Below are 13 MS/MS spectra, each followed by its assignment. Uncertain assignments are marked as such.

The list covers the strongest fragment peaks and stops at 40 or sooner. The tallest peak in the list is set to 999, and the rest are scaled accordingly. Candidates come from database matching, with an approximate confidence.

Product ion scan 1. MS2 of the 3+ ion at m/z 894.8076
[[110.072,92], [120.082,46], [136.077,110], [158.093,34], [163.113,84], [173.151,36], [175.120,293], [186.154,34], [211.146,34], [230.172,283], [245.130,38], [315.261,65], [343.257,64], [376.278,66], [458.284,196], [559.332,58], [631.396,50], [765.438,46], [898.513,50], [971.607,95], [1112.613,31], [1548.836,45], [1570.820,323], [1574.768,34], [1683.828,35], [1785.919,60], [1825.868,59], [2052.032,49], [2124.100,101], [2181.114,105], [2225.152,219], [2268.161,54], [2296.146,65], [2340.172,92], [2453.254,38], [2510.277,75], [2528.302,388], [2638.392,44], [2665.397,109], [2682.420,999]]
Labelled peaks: 175.120 y1 | 631.396 y5 | 971.607 y9 | 1548.836 y13 | 2124.100 y18 | 2225.152 y19 | 2340.172 y20 | 343.257 b1 | 458.284 b2 | 559.332 b3 | 898.513 b6 | 1574.768 b11 | 1825.868 b14 | 2052.032 b16 | 2296.146 b18 | 158.093 y1-NH3 | 315.261 a1 | 2268.161 a18 | 2682.420 precursor | 110.072 H immonium | 120.082 F immonium | 136.077 Y immonium | 230.172 cleaved tag
Plausible peptides: {"[+229.1629]-IDTPIEVDYYNHGGILPFVLR plus a sodium ion in place of a proton (+21.982 Da), site not determined": "very likely"}

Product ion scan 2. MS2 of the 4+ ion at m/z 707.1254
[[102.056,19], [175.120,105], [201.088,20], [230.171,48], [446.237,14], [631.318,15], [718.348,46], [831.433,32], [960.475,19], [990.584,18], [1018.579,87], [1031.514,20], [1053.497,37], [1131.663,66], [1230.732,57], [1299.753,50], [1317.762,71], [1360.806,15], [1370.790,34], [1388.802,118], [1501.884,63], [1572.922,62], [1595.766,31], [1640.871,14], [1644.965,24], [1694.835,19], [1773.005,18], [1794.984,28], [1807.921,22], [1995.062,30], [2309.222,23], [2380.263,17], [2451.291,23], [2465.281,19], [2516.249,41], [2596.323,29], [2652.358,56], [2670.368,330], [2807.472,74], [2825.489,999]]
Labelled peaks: 175.120 y1 | 446.237 y4 | 631.318 y6 | 718.348 y7 | 831.433 y8 | 960.475 y9 | 1031.514 y10 | 1595.766 y16 | 1694.835 y17 | 1807.921 y18 | 2465.281 y22 | 1018.579 b5 | 1131.663 b6 | 1230.732 b7 | 1317.762 b8 | 1388.802 b9 | 1501.884 b10 | 1572.922 b11 | 1794.984 b13 | 1995.062 b15 | 2309.222 b18 | 2380.263 b19 | 2451.291 b20 | 1299.753 b8-H2O | 1370.790 b9-H2O | 990.584 a5 | 1360.806 a9 | 2825.489 precursor | 102.056 E immonium | 230.171 cleaved tag
Plausible peptides: {"[+229.1629]-MNK[+229.1629]GELVSAIAAEAELSNAAAER, carrying a sodium ion in place of a proton (+21.982 Da) at an undetermined site": "very likely"}

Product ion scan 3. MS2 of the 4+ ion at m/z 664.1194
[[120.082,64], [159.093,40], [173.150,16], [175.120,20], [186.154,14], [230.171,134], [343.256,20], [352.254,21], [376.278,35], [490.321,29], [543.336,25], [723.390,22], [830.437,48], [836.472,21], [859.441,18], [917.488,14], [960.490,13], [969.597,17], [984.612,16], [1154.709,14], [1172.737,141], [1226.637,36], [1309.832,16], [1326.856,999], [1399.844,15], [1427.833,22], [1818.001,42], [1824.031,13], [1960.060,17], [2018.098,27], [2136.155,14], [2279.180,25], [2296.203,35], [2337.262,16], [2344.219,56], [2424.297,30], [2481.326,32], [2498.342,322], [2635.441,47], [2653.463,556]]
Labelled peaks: no ion series assigned
Plausible peptides: unknown

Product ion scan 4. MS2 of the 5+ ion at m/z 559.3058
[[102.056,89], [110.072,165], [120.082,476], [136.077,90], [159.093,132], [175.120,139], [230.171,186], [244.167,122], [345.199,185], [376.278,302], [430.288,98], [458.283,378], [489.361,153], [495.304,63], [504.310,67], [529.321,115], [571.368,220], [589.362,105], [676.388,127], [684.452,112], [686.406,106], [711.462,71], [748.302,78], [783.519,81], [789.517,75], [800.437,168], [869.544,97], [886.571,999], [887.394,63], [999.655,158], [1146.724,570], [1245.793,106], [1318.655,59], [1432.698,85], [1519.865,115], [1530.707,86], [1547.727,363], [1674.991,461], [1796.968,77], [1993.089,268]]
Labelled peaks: no ion series assigned
Plausible peptides: unknown

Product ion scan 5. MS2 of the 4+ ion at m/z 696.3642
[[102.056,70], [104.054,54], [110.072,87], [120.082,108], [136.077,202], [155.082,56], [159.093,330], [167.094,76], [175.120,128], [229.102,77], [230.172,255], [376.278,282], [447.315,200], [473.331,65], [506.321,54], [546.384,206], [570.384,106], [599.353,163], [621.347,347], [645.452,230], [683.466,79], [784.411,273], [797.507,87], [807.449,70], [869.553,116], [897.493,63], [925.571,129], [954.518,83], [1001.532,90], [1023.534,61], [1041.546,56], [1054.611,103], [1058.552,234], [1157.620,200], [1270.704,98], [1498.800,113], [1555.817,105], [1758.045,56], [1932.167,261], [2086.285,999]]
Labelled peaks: 175.120 y1 | 599.353 y5 | 807.449 y7 | 1001.532 y8 | 1058.552 y9 | 1157.620 y10 | 1270.704 y11 | 1498.800 y13 | 1555.817 y14 | 506.321 b2 | 621.347 b3 | 784.411 b4 | 897.493 b5 | 954.518 b6 | 1041.546 b7 | 1023.534 b7-H2O | 155.082 internal GP | 229.102 internal PM | 102.056 E immonium | 104.054 M immonium | 110.072 H immonium | 136.077 Y immonium | 159.093 W immonium | 230.172 cleaved tag
Plausible peptides: {"[+229.1629]-YIDYIGSWGPMIVGH[+57.0215]AHPEVVR": "likely"}

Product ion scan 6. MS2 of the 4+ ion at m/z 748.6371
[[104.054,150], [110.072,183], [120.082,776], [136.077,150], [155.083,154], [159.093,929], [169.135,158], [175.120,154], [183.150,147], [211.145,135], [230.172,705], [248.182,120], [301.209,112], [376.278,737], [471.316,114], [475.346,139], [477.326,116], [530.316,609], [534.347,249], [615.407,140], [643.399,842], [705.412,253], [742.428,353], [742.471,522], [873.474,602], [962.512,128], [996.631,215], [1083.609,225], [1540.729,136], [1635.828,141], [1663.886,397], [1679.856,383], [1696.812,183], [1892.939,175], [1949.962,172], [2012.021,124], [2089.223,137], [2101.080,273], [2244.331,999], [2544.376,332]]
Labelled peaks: 376.278 y1 | 477.326 y2 | 534.347 y3 | 705.412 y5 | 1540.729 y11 | 1696.812 y13 | 1892.939 y15 | 1949.962 y16 | 301.209 b1 | 530.316 b4 | 643.399 b5 | 742.471 b6 | 2012.021 b17 | 615.407 a5 | 155.083 internal GP | 120.082 F immonium | 159.093 W immonium | 230.172 cleaved tag
Plausible peptides: {"[+229.1629]-AAGTIVWNGPVGVFEFDQFGNGTK[+229.1629] plus a sodium ion in place of a proton (+21.982 Da), site not determined": "very likely"}

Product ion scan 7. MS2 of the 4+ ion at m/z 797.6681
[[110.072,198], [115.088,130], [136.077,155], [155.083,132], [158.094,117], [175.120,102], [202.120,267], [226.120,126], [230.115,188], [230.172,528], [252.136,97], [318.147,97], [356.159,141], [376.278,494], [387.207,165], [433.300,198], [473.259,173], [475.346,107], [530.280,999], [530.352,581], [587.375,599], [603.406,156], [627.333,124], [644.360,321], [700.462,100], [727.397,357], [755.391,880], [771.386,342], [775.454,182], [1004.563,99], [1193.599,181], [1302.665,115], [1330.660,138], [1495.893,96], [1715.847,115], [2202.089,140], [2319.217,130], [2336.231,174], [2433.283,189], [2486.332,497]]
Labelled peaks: 376.278 y1 | 475.346 y2 | 603.406 y3 | 775.454 y5 | 2336.231 y19 | 2433.283 y20 | 473.259 b3 | 530.280 b4 | 627.333 b5 | 755.391 b6 | 2319.217 y19-NH3 | 727.397 a6 | 110.072 H immonium | 136.077 Y immonium | 230.172 cleaved tag
Plausible peptides: {"[+229.1629]-EGGGPQPP[+15.9949]GYVSNLLHDHVNVGDQVK[+229.1629]": "long shot"}

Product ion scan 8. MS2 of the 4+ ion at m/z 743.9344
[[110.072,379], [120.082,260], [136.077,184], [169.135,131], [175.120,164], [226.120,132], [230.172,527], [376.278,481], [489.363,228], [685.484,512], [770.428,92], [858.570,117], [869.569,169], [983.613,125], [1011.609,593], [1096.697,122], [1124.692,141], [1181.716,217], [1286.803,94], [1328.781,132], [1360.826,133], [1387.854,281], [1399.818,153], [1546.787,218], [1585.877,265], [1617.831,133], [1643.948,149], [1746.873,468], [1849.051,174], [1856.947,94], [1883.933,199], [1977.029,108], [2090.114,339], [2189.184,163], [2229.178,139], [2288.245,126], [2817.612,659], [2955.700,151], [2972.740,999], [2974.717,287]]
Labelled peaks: no ion series assigned
Plausible peptides: no reliable match

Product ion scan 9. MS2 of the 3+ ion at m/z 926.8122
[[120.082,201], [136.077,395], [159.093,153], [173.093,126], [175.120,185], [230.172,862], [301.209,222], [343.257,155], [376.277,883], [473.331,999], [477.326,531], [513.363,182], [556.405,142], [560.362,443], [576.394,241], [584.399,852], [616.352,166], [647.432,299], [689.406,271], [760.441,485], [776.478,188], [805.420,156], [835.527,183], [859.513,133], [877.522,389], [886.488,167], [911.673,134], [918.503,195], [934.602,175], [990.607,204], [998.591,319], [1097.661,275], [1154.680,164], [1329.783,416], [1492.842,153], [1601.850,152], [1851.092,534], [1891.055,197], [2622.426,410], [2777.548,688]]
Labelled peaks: 376.277 y1 | 473.331 y2 | 560.362 y3 | 689.406 y4 | 760.441 y5 | 859.513 y6 | 173.093 b2 | 230.172 cleaved tag
Plausible peptides: {"TALQNAASVASLMLTTDC[+57.0215]AVAESPK[+229.1629]": "very likely"}

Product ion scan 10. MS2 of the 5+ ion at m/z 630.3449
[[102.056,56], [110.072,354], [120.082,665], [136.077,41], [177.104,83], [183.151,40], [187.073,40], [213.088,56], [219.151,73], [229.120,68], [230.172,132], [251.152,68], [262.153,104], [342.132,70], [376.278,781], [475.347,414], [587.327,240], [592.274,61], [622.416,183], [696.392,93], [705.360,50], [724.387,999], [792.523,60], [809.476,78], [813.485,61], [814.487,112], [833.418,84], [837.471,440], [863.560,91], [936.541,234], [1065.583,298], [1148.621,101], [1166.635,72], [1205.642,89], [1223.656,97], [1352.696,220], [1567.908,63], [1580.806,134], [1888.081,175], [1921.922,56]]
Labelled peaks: 376.278 y1 | 475.347 y2 | 622.416 y3 | 792.523 y5 | 863.560 y6 | 1567.908 y12 | 587.327 b3 | 724.387 b4 | 837.471 b5 | 936.541 b6 | 1065.583 b7 | 1166.635 b8 | 1223.656 b9 | 1352.696 b10 | 1580.806 b12 | 1921.922 b15 | 1148.621 b8-H2O | 1205.642 b9-H2O | 696.392 a4 | 809.476 a5 | 187.073 internal GE | 213.088 internal DP | 229.120 internal VE | 251.152 internal HI | 342.132 internal PDE | 592.274 internal PDEIH | 705.360 internal PDEIHL | 102.056 E immonium | 110.072 H immonium | 120.082 F immonium | 230.172 cleaved tag
Plausible peptides: {"[+229.1629]-EVEHIVETGELDPDEIHLAGIFVK[+229.1629]": "near certain"}

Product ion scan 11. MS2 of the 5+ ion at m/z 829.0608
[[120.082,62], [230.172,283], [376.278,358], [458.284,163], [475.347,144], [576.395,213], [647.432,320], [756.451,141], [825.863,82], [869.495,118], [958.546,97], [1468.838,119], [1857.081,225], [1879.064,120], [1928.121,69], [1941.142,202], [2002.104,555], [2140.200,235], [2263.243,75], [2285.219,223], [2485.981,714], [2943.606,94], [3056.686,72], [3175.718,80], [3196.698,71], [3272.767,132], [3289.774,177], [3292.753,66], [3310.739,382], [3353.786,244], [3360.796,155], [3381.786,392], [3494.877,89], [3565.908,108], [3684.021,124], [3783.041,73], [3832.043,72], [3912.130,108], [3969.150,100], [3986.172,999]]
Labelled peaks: no ion series assigned
Plausible peptides: none found

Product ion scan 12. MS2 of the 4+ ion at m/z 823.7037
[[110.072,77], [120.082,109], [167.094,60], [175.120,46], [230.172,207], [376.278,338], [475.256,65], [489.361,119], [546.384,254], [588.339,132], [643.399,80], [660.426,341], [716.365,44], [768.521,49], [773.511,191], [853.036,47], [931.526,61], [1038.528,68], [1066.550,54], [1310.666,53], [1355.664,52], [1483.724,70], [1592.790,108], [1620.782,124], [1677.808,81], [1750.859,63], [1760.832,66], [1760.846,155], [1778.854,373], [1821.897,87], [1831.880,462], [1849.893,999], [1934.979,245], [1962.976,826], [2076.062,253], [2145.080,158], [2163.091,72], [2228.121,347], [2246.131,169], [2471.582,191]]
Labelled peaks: 376.278 y1 | 489.361 y2 | 546.384 y3 | 660.426 y4 | 773.511 y5 | 475.256 b2 | 588.339 b3 | 931.526 b6 | 1355.664 b9 | 1483.724 b10 | 1620.782 b11 | 1677.808 b12 | 1778.854 b13 | 1849.893 b14 | 1962.976 b15 | 2076.062 b16 | 1038.528 b16++ | 2163.091 b17 | 643.399 y4-NH3 | 1760.832 b13-H2O | 1831.880 b14-H2O | 2145.080 b17-H2O | 2246.131 b18-H2O | 1592.790 a11 | 1750.859 a13 | 1821.897 a14 | 1934.979 a15 | 110.072 H immonium | 120.082 F immonium | 230.172 cleaved tag
Plausible peptides: {"[+229.1629]-MNIPVFH[+57.0215]DDQHGTAIISTAALLNGLK[+229.1629]": "likely"}

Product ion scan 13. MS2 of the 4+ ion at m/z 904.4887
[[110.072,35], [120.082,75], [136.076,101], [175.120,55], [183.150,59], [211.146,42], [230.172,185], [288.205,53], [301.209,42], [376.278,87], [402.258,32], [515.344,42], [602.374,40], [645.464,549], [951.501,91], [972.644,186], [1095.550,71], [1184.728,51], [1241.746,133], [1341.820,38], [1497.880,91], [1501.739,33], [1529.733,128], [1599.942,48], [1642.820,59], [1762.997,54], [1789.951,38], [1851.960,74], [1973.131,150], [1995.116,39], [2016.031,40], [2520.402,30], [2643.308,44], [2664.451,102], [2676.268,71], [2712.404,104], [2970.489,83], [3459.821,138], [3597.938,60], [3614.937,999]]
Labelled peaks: 376.278 y1 | 645.464 y3 | 972.644 y6 | 1184.728 y8 | 1241.746 y9 | 1599.942 y13 | 1762.997 y14 | 1973.131 y16 | 2520.402 y21 | 2664.451 y23 | 301.209 b1 | 402.258 b2 | 515.344 b3 | 602.374 b4 | 951.501 b7 | 1095.550 b9 | 1529.733 b13 | 1642.820 b14 | 2016.031 b17 | 2643.308 b24 | 2970.489 b27 | 1501.739 a13 | 3614.937 precursor | 183.150 internal LP-CO | 211.146 internal LP | 120.082 F immonium | 136.076 Y immonium | 230.172 cleaved tag
Plausible peptides: {"[+229.1629]-ATLSFSDGSPSVELPIYTGTVGPDVIDIRK[+229.1629] + a sodium ion in place of a proton (+21.982 Da) (site open)": "very likely"}

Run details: This sample is of Cupriavidus necator H16 origin. Enzyme: trypsin. The instrument was Q Exactive. Fragments with a clear isotope pattern were recalculated as singly charged ions.